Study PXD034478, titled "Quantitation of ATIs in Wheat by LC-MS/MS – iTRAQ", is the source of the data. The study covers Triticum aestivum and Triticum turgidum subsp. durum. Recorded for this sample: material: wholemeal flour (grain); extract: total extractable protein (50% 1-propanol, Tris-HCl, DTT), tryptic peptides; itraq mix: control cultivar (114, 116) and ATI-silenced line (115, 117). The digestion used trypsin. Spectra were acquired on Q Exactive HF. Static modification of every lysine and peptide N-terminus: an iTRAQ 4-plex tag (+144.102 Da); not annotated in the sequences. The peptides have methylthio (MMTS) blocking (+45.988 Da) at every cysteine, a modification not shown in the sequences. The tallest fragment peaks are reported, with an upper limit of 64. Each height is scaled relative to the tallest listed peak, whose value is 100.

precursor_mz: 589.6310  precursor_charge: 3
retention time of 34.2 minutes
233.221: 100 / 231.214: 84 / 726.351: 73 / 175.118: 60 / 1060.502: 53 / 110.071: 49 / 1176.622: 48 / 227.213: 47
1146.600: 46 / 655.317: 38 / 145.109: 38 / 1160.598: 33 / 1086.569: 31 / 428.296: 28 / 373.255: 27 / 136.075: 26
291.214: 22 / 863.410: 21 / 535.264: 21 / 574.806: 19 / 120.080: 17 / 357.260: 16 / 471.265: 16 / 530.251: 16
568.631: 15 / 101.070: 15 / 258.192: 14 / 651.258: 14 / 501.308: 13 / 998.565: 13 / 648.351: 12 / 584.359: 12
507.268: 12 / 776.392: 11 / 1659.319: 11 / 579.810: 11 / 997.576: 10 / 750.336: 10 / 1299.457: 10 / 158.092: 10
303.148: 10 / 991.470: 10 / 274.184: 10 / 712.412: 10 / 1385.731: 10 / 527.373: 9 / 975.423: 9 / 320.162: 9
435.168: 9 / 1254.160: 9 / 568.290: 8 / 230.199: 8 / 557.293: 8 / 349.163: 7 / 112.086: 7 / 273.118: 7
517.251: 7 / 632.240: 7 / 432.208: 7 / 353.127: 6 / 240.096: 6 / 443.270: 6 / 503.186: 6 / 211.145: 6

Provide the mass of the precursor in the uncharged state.
It is 1765.871 Da, since (m/z − 1.00728) × 3 gives that value.

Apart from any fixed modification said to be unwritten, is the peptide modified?
Reportable modification: yes; oxidation on M2.

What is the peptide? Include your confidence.
GM(ox)SVLQQHAAFFDR
Confidence in the match: very strong, 99%
Next best: none

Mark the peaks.
175.12: y1 +R
655.32: y5
726.35: y6 +A
863.41: y7 +H
432.21: y7++
991.47: y8 +Q
349.16: b2 +GM(ox)
535.26: b4 +SV
648.35: b5 +L
158.09: y1-NH3
273.12: y2-NH3
471.27: b4-CH4SO
517.25: b4-H2O
507.27: a4
101.07: imm(Q)
110.07: imm(H)
112.09: imm(R-NH3)
120.08: imm(F)
145.11: cleaved tag

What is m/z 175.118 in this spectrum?
Peak m/z 175.118 -> y1: the last residue (R), charge 1+.

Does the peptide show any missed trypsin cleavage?
Count: 0.

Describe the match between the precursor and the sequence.
The computed m/z is 589.6303; the error is therefore +1.1 ppm.

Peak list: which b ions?
b2, b4 and b5.